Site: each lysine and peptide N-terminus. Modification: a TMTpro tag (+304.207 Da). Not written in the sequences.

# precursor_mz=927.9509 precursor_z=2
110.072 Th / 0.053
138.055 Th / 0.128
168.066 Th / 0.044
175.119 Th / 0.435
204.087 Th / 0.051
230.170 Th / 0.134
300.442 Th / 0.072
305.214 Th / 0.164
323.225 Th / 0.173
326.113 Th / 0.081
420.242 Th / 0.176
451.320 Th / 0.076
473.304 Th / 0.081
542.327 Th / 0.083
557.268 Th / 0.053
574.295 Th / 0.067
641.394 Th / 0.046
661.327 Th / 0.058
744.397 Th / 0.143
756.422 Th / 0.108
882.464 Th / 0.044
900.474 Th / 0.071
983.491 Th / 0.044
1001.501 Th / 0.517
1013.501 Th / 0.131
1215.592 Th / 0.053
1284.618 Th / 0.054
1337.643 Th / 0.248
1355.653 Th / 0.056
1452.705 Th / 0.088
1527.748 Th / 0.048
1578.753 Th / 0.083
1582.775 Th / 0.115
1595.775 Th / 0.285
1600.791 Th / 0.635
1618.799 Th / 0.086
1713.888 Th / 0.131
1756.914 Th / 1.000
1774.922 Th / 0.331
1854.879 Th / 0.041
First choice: PAS[+79.9663]VDGSPVSPSTNR (99%)
Modified residues: phosphorylation on S3 | Molecular formula: C68[13C]7H125N20[15N]2O30P | Precursor error: +1.5 ppm | Share of listed intensity explained: 30% | Backbone bonds with an ion: 6 of 14 | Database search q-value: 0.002 | Protein's organism: Homo sapiens | Measured neutral mass: 1853.887 Da | Residues the ladder does not order: P1-A2, V4-D5, G6-V9, P11-N14
Fragment matches: 1001.501 is y10, 175.119 is y1, 305.214 is intact tag, 756.422 is b5-98, 542.327 is b3-98, 473.304 is b2, 900.474 is b7-98, 574.295 is y5, 661.327 is y6, 1355.653 is y14-98, 1284.618 is y13-98, 1215.592 is y12, 557.268 is y5-17, 641.394 is b4-98, 983.491 is y10-18

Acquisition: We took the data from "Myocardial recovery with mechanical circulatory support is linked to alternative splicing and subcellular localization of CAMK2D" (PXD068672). The sample was obtained from Homo sapiens. The study looks for molecular signatures of myocardial recovery after left ventricular assist device (LVAD) support in heart failure. Paired pre- and post-LVAD left ventricular samples from responders and non-responders, plus non-failing control hearts, were profiled by TMTpro quantitative proteomics and phosphoproteomics. Recorded for this sample: material: left ventricular myocardium. enzyme=trypsin. Acquisition was done on Q Exactive HF-X. Fragment peaks have been charge-reduced to 1+ wherever their charge could be determined.